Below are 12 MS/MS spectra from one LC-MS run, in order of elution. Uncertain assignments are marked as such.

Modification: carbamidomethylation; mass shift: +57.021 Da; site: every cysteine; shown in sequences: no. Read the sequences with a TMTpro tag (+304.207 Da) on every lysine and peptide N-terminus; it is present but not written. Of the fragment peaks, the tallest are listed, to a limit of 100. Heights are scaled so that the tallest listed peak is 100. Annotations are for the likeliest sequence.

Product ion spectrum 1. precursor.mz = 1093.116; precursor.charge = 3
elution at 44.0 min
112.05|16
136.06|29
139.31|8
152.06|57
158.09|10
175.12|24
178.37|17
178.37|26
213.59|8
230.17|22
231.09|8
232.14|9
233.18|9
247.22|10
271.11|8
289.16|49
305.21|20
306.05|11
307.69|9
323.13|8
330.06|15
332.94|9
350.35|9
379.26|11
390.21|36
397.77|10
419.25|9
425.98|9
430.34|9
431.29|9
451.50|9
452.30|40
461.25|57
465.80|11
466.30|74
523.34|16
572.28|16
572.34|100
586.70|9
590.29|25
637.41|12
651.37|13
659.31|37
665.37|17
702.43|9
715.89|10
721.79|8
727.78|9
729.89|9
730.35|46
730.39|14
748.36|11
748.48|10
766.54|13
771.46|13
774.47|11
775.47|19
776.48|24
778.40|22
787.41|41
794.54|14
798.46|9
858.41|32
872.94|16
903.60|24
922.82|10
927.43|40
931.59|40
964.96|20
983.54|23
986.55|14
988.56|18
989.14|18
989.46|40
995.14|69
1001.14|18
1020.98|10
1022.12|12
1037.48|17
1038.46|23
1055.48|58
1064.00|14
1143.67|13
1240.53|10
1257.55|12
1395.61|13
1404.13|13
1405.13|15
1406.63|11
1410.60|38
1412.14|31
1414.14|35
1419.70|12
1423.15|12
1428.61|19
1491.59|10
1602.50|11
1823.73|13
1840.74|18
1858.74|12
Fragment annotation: 175.12 = y1, 232.14 = y2, 289.16 = y3, 390.21 = y4, 461.25 = y5, 590.29 = y6, 794.54 = b2, 397.77 = b2^2, 931.59 = b3, 466.30 = b3^2, 1143.67 = b5, 572.34 = b5^2, 665.37 = b7^2, 729.89 = b8^2, 787.41 = b9^2, 872.94 = b11^2, 158.09 = y1-NH3, 572.28 = y6-H2O, 659.31 = y7-H3PO4, 730.35 = y8-H3PO4, 858.41 = y9-H3PO4, 778.40 = b9-H2O^2, 964.96 = b13-H3PO4^2, 766.54 = a2, 903.60 = a3, 305.21 = whole tag, 730.39 = b8^2 isotope
Call: GKHPDGEEDGNS(ph)DQS(ph)QAS(ph)EATGGR
Match probability: 95%
Other contenders: none close
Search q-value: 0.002; Stretches of unproven order: G1-K2, P4-D5, G6-E7, G10-N11, S12-S18

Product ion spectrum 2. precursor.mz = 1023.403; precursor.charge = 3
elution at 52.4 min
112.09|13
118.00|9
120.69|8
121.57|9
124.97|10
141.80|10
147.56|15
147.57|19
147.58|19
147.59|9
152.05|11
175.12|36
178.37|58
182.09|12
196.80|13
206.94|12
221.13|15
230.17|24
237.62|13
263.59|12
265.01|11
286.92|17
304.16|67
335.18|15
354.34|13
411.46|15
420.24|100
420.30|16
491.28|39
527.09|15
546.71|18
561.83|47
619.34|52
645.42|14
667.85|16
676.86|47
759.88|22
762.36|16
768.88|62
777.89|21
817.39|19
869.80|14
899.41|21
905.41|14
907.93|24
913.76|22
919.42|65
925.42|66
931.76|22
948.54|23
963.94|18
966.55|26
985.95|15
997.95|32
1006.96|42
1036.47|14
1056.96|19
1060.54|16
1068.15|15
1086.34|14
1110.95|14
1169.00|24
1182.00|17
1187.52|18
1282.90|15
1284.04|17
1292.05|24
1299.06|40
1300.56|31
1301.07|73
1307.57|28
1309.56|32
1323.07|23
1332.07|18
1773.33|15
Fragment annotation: 175.12 = y1, 304.16 = y2, 966.55 = y5, 561.83 = y6^2, 619.34 = y7^2, 676.86 = y8^2, 420.24 = b1, 491.28 = b2, 948.54 = y5-H2O, 667.85 = y8-H2O^2, 768.88 = y10-H3PO4^2, 907.93 = y12-H3PO4^2, 762.36 = b5-H3PO4, 112.09 = imm. R-NH3
Call: DASS(ph)DS(ph)EYDS(ph)DDDRTKEER
Match probability: 45%
Other contenders: DAS(ph)SDS(ph)EYDS(ph)DDDRTKEER (prob. 35%)

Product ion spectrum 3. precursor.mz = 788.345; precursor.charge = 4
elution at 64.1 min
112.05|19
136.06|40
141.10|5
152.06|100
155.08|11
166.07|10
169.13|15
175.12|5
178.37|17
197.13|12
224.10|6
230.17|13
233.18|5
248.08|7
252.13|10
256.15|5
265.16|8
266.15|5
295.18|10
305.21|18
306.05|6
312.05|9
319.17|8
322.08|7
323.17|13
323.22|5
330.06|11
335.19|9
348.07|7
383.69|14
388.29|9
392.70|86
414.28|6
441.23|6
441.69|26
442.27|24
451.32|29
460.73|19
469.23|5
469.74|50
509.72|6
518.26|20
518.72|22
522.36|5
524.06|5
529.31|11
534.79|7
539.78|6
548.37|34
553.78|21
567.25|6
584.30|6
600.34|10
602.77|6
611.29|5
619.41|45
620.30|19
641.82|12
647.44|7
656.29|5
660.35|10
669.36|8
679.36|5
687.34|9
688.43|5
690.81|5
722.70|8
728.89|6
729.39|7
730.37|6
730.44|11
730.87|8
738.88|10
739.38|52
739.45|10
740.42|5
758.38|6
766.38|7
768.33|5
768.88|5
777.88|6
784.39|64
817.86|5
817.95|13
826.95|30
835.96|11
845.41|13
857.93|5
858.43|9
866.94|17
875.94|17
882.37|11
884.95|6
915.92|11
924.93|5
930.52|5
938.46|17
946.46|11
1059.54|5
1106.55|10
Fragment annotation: 451.32 = y1, 522.36 = y2, 619.41 = y3, 442.27 = b1, 529.31 = b2, 265.16 = b2^2, 600.34 = b3, 882.37 = b5, 441.69 = b5^2, 518.72 = b7^2, 567.25 = b8^2, 602.77 = b9^2, 688.43 = y4-H3PO4, 924.93 = y14-H3PO4^2, 256.15 = b2-H2O^2, 669.36 = b4-H3PO4, 335.19 = b4-H3PO4^2, 784.39 = b5-H3PO4, 392.70 = b5-H3PO4^2, 441.23 = b6-H3PO4^2, 938.46 = b7-H3PO4, 469.74 = b7-H3PO4^2, 509.72 = b7-H2O^2, 518.26 = b8-H3PO4^2, 1106.55 = b9-H3PO4, 553.78 = b9-H3PO4^2, 414.28 = a1, 252.13 = internal-PGP, 266.15 = internal-PAP, 323.17 = internal-PGPA, 305.21 = whole tag
Call: HSAS(ph)DPGPAPVVNSS(ph)S(ph)RSSS(ph)PAK
Match probability: 10%
Other contenders: HSAS(ph)DPGPAPVVNSS(ph)SRSS(ph)S(ph)PAK (prob. 10%); HSAS(ph)DPGPAPVVNS(ph)SSRSS(ph)S(ph)PAK (prob. 10%); HSAS(ph)DPGPAPVVNSSS(ph)RSS(ph)S(ph)PAK (prob. 10%)

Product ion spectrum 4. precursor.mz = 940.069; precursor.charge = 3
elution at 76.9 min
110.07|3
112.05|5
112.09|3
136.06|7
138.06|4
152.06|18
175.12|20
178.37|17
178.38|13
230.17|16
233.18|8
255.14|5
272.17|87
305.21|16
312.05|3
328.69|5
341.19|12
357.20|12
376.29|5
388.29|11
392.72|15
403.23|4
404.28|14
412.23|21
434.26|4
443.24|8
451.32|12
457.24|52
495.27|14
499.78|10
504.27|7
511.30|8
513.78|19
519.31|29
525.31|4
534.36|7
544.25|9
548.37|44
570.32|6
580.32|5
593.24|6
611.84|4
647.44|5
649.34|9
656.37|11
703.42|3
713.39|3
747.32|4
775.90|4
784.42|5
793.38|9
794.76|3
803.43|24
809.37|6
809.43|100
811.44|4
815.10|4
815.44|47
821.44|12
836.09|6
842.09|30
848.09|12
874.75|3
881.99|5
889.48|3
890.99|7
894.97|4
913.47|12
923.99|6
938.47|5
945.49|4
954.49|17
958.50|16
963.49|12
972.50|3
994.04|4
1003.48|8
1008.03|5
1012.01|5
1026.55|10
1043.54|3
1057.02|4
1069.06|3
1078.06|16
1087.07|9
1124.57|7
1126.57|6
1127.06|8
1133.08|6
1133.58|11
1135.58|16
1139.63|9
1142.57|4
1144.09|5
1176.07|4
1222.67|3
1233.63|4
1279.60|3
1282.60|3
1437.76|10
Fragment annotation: 175.12 = y1, 272.17 = y2, 404.28 = b1, 519.31 = b2, 656.37 = b3, 328.69 = b3^2, 713.39 = b4, 357.20 = b4^2, 784.42 = b5, 392.72 = b5^2, 913.47 = b6, 457.24 = b6^2, 1026.55 = b7, 513.78 = b7^2, 1139.63 = b8, 570.32 = b8^2, 938.47 = b14^2, 255.14 = y2-NH3, 341.19 = y3-H3PO4, 412.23 = y4-H3PO4, 511.30 = y5-H3PO4, 593.24 = y10-H3PO4^2, 1222.67 = b9-H2O, 611.84 = b9-H2O^2, 1437.76 = b11-H3PO4, 889.48 = b14-H3PO4^2, 376.29 = a1, 110.07 = imm. H, 112.09 = imm. R-NH3, 305.21 = whole tag
Call: VDHGAEIITQS(ph)PSRS(ph)S(ph)VAS(ph)PR
Match probability: 50%
Other contenders: VDHGAEIIT(ph)QSPSRS(ph)S(ph)VAS(ph)PR (prob. 25%); VDHGAEIITQS(ph)PS(ph)RS(ph)SVAS(ph)PR (prob. 5%); VDHGAEIITQS(ph)PS(ph)RSS(ph)VAS(ph)PR (prob. 5%)

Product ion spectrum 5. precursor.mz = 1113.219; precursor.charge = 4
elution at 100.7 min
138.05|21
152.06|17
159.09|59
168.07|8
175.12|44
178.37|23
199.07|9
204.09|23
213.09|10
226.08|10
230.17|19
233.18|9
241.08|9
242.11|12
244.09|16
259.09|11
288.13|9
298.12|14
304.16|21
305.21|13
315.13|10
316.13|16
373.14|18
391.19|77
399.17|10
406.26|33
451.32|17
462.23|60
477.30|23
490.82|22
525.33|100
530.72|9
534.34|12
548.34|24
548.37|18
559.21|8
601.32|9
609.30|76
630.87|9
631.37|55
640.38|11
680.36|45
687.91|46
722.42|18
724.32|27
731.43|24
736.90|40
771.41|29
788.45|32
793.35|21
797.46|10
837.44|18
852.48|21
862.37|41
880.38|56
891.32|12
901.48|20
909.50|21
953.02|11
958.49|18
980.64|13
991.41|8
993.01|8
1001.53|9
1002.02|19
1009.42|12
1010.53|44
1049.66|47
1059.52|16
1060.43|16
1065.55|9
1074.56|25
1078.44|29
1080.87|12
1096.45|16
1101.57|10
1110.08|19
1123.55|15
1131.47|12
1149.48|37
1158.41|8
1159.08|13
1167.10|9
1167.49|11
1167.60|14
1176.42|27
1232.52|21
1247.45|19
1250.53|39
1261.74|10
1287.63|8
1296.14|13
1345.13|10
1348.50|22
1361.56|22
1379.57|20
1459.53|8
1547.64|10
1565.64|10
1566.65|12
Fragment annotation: 175.12 = y1, 304.16 = y2, 391.19 = y3, 462.23 = y4, 609.30 = y5, 724.32 = y6, 891.32 = y7, 406.26 = b1, 477.30 = b2, 548.34 = b3, 980.64 = b4, 490.82 = b4^2, 680.36 = b7^2, 736.90 = b8^2, 837.44 = b10^2, 901.48 = b11^2, 958.49 = b12^2, 1059.52 = b14^2, 1123.55 = b15^2, 1159.08 = b16^2, 1345.13 = b19^2, 793.35 = y7-H3PO4, 880.38 = y8-H3PO4, 1009.42 = y9-H3PO4, 1176.42 = y10-H3PO4, 1247.45 = y11-H3PO4, 1348.50 = y12-H3PO4, 1158.41 = y19-NH3^2, 1049.66 = b5-H3PO4, 525.33 = b5-H3PO4^2, 1261.74 = b7-H3PO4, 631.37 = b7-H3PO4^2, 687.91 = b8-H3PO4^2, 731.43 = b9-H3PO4^2, 771.41 = b9-H2O^2, 788.45 = b10-H3PO4^2, 852.48 = b11-H3PO4^2, 909.50 = b12-H3PO4^2, 953.02 = b13-H3PO4^2, 993.01 = b13-H2O^2, 1010.53 = b14-H3PO4^2, 1074.56 = b15-H3PO4^2, 1110.08 = b16-H3PO4^2, 1167.10 = b17-H3PO4^2, 1296.14 = b19-H3PO4^2, 213.09 = internal-PD, 241.08 = internal-EE-H2O, 244.09 = internal-DQ, 259.09 = internal-EE, 288.13 = internal-EW-CO, 298.12 = internal-EW-H2O, 315.13 = internal-DQA, 316.13 = internal-EW, 373.14 = internal-NEE, 559.21 = internal-NEEW, 159.09 = imm. W, 305.21 = whole tag, 1167.60 = b17-H3PO4^2 isotope
Call: TAAKS(ph)PDLSNQNSDQANEEWETAS(ph)ESS(ph)DFASER
Match probability: 55%
Other contenders: TAAKS(ph)PDLSNQNSDQANEEWET(ph)ASESS(ph)DFASER (prob. 40%)

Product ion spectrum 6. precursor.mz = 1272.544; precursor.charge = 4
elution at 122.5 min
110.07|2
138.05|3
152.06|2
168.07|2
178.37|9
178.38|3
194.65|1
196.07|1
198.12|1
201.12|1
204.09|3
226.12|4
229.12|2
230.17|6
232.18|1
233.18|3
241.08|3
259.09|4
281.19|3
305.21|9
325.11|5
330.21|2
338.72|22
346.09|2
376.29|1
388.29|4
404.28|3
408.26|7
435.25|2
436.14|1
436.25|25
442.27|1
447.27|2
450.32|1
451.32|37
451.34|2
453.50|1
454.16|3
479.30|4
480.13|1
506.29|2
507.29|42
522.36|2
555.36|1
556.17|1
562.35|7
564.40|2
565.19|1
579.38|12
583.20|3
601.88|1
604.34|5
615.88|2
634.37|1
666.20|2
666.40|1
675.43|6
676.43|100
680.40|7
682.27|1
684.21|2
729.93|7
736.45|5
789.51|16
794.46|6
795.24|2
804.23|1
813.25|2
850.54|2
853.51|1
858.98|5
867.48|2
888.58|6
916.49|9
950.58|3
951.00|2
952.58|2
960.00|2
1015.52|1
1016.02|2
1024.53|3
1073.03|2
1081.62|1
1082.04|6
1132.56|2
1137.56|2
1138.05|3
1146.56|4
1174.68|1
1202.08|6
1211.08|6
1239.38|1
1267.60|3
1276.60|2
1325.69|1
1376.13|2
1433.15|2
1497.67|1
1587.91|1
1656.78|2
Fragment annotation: 451.32 = y1, 579.38 = y2, 676.43 = y3, 338.72 = y3^2, 789.51 = y4, 888.58 = y5, 436.25 = b1, 507.29 = b2, 604.34 = b3, 615.88 = b6^2, 680.40 = b7^2, 729.93 = b8^2, 1587.91 = b9, 794.46 = b9^2, 858.98 = b10^2, 916.49 = b11^2, 960.00 = b12^2, 1024.53 = b13^2, 1082.04 = b14^2, 1146.56 = b15^2, 1211.08 = b16^2, 1276.60 = b17^2, 562.35 = y2-NH3, 330.21 = y3-NH3^2, 951.00 = b12-H2O^2, 1015.52 = b13-H2O^2, 1016.02 = b13-NH3^2, 1073.03 = b14-H2O^2, 1137.56 = b15-H2O^2, 1138.05 = b15-NH3^2, 1202.08 = b16-H2O^2, 1267.60 = b17-H2O^2, 1433.15 = b20-H3PO4^2, 1497.67 = b21-H3PO4^2, 408.26 = a1, 479.30 = a2, 198.12 = internal-PQ-CO, 201.12 = internal-EV-CO, 226.12 = internal-PQ, 229.12 = internal-EV, 241.08 = internal-EE-H2O, 259.09 = internal-EE, 853.51 = internal-PPPKE, 952.58 = internal-PPPKEV, 305.21 = whole tag
Call: MAPPPKEVEEDSEDEEMS(ph)EDEDDS(ph)S(ph)GEEEVVIPQK
Match probability: 70%
Other contenders: MAPPPKEVEEDS(ph)EDEEMSEDEDDS(ph)S(ph)GEEEVVIPQK (prob. 15%)

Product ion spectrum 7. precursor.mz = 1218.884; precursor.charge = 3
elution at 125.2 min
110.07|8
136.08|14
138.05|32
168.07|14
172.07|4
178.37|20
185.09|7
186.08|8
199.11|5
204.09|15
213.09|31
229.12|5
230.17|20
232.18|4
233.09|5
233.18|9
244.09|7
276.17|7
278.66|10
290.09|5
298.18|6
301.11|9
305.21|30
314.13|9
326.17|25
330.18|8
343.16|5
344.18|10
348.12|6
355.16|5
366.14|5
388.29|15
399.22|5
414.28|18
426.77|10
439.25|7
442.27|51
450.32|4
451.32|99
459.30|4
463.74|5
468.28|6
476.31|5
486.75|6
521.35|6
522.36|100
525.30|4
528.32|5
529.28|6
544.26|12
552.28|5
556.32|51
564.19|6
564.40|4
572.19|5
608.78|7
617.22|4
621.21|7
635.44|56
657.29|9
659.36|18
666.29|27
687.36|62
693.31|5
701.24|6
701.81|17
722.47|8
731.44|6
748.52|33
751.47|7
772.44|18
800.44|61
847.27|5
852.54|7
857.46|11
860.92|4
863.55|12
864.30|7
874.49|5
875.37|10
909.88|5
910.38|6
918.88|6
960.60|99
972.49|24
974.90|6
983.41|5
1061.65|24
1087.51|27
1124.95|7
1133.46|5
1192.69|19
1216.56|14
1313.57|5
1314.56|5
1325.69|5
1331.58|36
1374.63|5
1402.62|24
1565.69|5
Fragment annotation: 451.32 = y1, 522.36 = y2, 635.44 = y3, 748.52 = y4, 863.55 = y5, 960.60 = y6, 1061.65 = y7, 1192.69 = y8, 442.27 = b1, 556.32 = b2, 278.66 = b2^2, 687.36 = b3, 344.18 = b3^2, 800.44 = b4, 857.46 = b5, 972.49 = b6, 486.75 = b6^2, 1087.51 = b7, 544.26 = b7^2, 1216.56 = b8, 608.78 = b8^2, 1331.58 = b9, 666.29 = b9^2, 1402.62 = b10, 701.81 = b10^2, 1565.69 = b11, 1313.57 = b9-H2O, 1314.56 = b9-NH3, 657.29 = b9-H2O^2, 693.31 = b10-NH3^2, 875.37 = b13-H3PO4^2, 918.88 = b14-H3PO4^2, 983.41 = b15-H3PO4^2, 1133.46 = b18-H3PO4^2, 414.28 = a1, 528.32 = a2, 659.36 = a3, 772.44 = a4, 1374.63 = a10, 172.07 = internal-GN, 185.09 = internal-PD-CO, 199.11 = internal-TP, 213.09 = internal-PD, 229.12 = internal-EV, 233.09 = internal-MT, 244.09 = internal-NE, 301.11 = internal-EGN, 314.13 = internal-TPD, 326.17 = internal-PDI, 343.16 = internal-NEV, 439.25 = internal-PDIL, 110.07 = imm. H, 136.08 = imm. Y, 305.21 = whole tag
Call: HNMIGDDEDAYS(ph)DSEGNEVMTPDILAK
Match probability: 85%
Other contenders: HNMIGDDEDAYSDS(ph)EGNEVMTPDILAK (prob. 10%)
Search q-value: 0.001; Stretches of unproven order: S12-V19

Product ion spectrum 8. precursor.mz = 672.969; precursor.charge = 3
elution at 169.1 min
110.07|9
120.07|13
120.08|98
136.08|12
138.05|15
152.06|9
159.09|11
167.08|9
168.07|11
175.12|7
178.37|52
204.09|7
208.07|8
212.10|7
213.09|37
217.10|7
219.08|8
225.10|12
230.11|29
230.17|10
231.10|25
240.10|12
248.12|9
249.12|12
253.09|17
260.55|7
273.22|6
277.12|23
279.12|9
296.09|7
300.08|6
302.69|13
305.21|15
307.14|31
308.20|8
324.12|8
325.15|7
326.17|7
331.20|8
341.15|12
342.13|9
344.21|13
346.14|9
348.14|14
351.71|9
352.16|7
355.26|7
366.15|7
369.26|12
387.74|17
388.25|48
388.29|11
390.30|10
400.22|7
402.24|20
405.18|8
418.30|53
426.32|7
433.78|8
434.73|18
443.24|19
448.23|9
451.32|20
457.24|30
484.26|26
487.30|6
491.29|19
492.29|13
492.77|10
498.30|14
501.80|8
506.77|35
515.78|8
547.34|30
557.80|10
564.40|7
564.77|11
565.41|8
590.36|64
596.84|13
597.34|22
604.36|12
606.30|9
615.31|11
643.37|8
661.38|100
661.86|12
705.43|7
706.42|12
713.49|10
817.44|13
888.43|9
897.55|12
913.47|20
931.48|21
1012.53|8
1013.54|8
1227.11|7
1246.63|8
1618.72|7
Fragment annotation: 120.07 = y1, 248.12 = y2, 418.30 = b1, 547.34 = b2, 604.36 = b3, 661.38 = b4, 230.11 = y2-H2O, 231.10 = y2-NH3, 643.37 = b4-H2O, 817.44 = b6-H3PO4, 931.48 = b7-H3PO4, 390.30 = a1, 348.14 = internal-FSM-H2O, 366.15 = internal-FSM, 405.18 = internal-FEQ, 120.08 = imm. F, 305.21 = whole tag
Call: IEGGSS(ph)NVFSMFEQT
Match probability: 50%
Other contenders: IEGGS(ph)SNVFSMFEQT (prob. 50%)

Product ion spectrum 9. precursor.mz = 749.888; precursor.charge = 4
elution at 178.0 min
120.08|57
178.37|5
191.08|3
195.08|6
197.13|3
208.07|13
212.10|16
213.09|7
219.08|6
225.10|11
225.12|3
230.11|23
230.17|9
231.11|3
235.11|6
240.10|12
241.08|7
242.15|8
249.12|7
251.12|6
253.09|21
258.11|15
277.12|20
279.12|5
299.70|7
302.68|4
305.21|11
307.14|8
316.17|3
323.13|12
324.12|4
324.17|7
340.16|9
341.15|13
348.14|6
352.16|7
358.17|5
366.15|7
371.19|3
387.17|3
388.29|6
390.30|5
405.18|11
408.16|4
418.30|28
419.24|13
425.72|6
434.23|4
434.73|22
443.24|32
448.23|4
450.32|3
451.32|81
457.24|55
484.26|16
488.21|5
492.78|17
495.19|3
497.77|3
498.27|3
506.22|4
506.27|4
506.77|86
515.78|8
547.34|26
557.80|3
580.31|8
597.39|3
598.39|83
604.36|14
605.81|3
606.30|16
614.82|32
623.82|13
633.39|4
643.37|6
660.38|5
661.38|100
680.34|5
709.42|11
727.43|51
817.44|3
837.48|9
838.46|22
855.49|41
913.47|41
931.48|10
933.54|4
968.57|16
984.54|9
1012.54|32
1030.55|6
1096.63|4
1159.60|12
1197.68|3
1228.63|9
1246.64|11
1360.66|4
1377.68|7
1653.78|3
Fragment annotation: 451.32 = y1, 598.39 = y2, 299.70 = y2^2, 727.43 = y3, 855.49 = y4, 968.57 = y5, 1096.63 = y6, 1197.68 = y7, 418.30 = b1, 547.34 = b2, 604.36 = b3, 661.38 = b4, 817.44 = b6, 931.48 = b7, 1030.55 = b8, 709.42 = y3-H2O, 837.48 = y4-H2O, 838.46 = y4-NH3, 419.24 = y4-H2O^2, 643.37 = b4-H2O, 913.47 = b7-H2O, 1012.54 = b8-H2O, 1159.60 = b9-H2O, 1246.64 = b10-H2O, 1377.68 = b11-H2O, 1653.78 = b13-H2O, 390.30 = a1, 633.39 = a4, 191.08 = internal-SM-CO, 212.10 = internal-QT-H2O, 219.08 = internal-SM, 230.11 = internal-QT, 235.11 = internal-FS, 240.10 = internal-EQ-H2O, 242.15 = internal-QI, 249.12 = internal-FE-CO, 251.12 = internal-MF-CO, 258.11 = internal-EQ, 277.12 = internal-FE, 279.12 = internal-MF, 340.16 = internal-QTQ-H2O, 348.14 = internal-FSM-H2O, 358.17 = internal-QTQ, 366.15 = internal-FSM, 371.19 = internal-IQE, 387.17 = internal-FEQ-H2O, 405.18 = internal-FEQ, 408.16 = internal-MFE, 495.19 = internal-SMFE, 506.22 = internal-FEQT, 120.08 = imm. F, 305.21 = whole tag
Call: IEGGS(-h2o)SNVFSMFEQTQIQEFK
Match probability: 45%
Other contenders: IEGGSS(-h2o)NVFSMFEQTQIQEFK (prob. 45%)

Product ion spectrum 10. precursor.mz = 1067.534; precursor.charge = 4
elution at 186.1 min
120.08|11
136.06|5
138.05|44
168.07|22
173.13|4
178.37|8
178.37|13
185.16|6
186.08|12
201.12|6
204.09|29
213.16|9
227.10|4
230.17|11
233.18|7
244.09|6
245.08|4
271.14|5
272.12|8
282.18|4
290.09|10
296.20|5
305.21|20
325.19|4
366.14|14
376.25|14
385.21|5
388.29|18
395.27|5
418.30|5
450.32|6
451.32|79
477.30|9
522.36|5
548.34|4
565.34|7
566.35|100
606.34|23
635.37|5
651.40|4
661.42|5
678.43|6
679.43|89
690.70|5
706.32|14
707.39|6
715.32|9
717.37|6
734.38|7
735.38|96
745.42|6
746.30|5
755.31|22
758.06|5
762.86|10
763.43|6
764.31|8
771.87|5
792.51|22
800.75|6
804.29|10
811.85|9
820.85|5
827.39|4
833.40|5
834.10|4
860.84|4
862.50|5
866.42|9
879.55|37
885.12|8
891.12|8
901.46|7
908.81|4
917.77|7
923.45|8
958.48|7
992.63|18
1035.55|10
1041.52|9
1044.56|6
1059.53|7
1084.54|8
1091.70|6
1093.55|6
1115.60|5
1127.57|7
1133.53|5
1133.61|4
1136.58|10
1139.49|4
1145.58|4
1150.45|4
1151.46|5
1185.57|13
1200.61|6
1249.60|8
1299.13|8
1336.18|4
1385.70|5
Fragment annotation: 451.32 = y1, 566.35 = y2, 679.43 = y3, 792.51 = y4, 879.55 = y5, 992.63 = y6, 1091.70 = y7, 376.25 = b1, 477.30 = b2, 606.34 = b3, 735.38 = b4, 548.34 = y2-H2O, 661.42 = y3-H2O, 717.37 = b4-H2O, 901.46 = b6-H3PO4, 958.48 = b7-H3PO4, 1059.53 = b8-H3PO4, 1139.49 = b8-H2O, 1093.55 = b15-H3PO4^2, 1133.53 = b15-H2O^2, 707.39 = a4, 173.13 = internal-LS-CO, 185.16 = internal-VL-CO, 201.12 = internal-LS, 213.16 = internal-VL, 227.10 = internal-EP, 244.09 = internal-DQ, 245.08 = internal-DE, 271.14 = internal-VNG, 305.21 = whole tag
Call: ATEEPS(ph)GTGS(ph)DELIKS(ph)DQVNGVLVLSLLDK
Match probability: 70%
Other contenders: ATEEPS(ph)GT(ph)GS(ph)DELIKSDQVNGVLVLSLLDK (prob. 10%); ATEEPS(ph)GT(ph)GSDELIKS(ph)DQVNGVLVLSLLDK (prob. 10%); ATEEPSGT(ph)GS(ph)DELIKS(ph)DQVNGVLVLSLLDK (prob. 5%)

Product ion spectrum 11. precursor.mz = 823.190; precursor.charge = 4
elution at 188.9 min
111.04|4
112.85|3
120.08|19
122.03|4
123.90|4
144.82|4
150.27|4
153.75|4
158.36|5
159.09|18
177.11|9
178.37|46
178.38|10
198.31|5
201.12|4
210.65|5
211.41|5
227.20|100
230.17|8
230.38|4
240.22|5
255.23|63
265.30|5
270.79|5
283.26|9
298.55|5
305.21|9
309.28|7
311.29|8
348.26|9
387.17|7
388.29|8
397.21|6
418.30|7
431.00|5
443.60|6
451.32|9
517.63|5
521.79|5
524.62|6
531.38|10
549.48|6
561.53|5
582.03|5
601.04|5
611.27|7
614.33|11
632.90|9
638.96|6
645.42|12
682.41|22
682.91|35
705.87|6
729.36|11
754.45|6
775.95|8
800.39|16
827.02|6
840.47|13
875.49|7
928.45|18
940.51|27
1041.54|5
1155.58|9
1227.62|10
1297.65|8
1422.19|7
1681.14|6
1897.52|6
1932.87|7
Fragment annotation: 614.33 = y4, 729.36 = y5, 800.39 = y6, 928.45 = y7, 1041.54 = y8, 1155.58 = y9, 1297.65 = y11, 705.87 = y12^2, 418.30 = b1, 531.38 = b2, 645.42 = b3, 682.91 = b7^2, 775.95 = b8^2, 840.47 = b9^2, 940.51 = b11^2, 387.17 = internal-WEA, 159.09 = imm. W, 305.21 = whole tag
Call: LLNN(deam)GDKWEAEIAANIQADYLYR
Match probability: 90%
Other contenders: none close
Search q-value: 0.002; Stretches of unproven order: N4-K7, A10-E11, Y20-R23

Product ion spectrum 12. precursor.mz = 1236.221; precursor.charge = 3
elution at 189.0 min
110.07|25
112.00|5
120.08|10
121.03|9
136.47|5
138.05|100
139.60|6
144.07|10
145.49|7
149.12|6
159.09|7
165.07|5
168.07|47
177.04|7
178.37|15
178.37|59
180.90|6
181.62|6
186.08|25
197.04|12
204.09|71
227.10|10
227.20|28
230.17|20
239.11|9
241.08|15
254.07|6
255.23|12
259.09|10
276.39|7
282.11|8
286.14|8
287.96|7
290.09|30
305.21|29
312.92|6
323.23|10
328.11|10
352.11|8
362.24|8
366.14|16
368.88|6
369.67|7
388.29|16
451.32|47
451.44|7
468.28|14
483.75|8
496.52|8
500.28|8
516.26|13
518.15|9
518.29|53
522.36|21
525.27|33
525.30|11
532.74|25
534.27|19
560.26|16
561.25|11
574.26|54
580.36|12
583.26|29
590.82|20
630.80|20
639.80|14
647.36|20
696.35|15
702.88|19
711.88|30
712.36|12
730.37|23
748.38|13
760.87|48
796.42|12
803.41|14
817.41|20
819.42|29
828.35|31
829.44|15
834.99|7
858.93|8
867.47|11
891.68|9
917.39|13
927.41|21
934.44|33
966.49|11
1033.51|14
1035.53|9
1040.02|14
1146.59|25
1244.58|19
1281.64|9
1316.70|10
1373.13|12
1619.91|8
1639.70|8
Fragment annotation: 362.24 = b1, 828.35 = b5, 927.41 = b6, 532.74 = b7^2, 583.26 = b8^2, 639.80 = b9^2, 696.35 = b10^2, 760.87 = b11^2, 817.41 = b12^2, 917.39 = y5-H3PO4, 1244.58 = y8-H3PO4, 518.29 = b3-H3PO4, 730.37 = b5-H3PO4, 829.44 = b6-H3PO4, 966.49 = b7-H3PO4, 483.75 = b7-H3PO4^2, 534.27 = b8-H3PO4^2, 574.26 = b8-H2O^2, 590.82 = b9-H3PO4^2, 630.80 = b9-H2O^2, 647.36 = b10-H3PO4^2, 711.88 = b11-H3PO4^2, 858.93 = b13-H2O^2, 286.14 = internal-DAV, 110.07 = imm. H, 305.21 = whole tag
Call: GSS(ph)PDVHTLLEITEESDAVLVDKS(ph)DS(ph)D
Match probability: 80%
Other contenders: GS(ph)SPDVHTLLEITEESDAVLVDKS(ph)DS(ph)D (prob. 10%)

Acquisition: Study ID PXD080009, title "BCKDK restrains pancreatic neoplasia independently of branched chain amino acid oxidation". Organism of origin: Mus musculus. Protein digestion was performed with trypsin. Fragmentation was carried out by HCD, with Orbitrap Fusion Lumos as the instrument.